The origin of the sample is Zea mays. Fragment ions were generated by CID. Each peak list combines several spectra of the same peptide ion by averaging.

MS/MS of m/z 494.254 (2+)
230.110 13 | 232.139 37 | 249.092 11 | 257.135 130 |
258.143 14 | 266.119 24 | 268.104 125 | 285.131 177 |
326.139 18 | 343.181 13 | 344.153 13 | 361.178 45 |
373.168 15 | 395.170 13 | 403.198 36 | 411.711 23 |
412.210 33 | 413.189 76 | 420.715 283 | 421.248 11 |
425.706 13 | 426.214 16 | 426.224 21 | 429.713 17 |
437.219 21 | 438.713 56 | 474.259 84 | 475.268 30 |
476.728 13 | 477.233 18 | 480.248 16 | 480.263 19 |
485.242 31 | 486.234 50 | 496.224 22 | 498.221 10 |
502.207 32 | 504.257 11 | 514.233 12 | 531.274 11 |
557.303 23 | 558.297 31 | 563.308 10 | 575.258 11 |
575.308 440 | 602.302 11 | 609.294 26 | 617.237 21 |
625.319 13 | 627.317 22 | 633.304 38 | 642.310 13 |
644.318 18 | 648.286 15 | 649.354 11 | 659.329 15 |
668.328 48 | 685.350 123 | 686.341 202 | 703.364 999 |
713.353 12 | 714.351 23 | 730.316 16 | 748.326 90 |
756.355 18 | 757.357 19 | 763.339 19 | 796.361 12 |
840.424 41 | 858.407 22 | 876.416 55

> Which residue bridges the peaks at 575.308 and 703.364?
The two peaks differ by 128.056; this matches glutamine (Q), residue mass 128.059.

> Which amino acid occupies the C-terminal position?
That is arginine (R).

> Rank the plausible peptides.
FHQTLEGR - 99%

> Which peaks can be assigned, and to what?
QT internal at 230.110, y2 at 232.139, a2 at 257.135, a2 M+1 at 258.143, HQ internal at 266.119, b2 at 285.131, y3-NH3 at 344.153, y3 at 361.178, b3-H2O at 395.170, y7-H2O^2 at 411.711, b3 at 413.189, y7^2 at 420.715, y4 at 474.259, y4 M+1 at 475.268, HQTL internal at 480.248, precursor-H2O^2 at 485.242, a4 at 486.234, b4-H2O at 496.224, b4 at 514.233, y5-H2O at 557.303, y5 at 575.308, b5 at 627.317, y6-H2O at 685.350, y6-NH3 at 686.341, y6 at 703.364, b6 at 756.355, b7-NH3 at 796.361, y7 at 840.424

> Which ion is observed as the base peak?
m/z 703.364 is assigned as y6, that is, the last 6 residues (QTLEGR), charge 1+.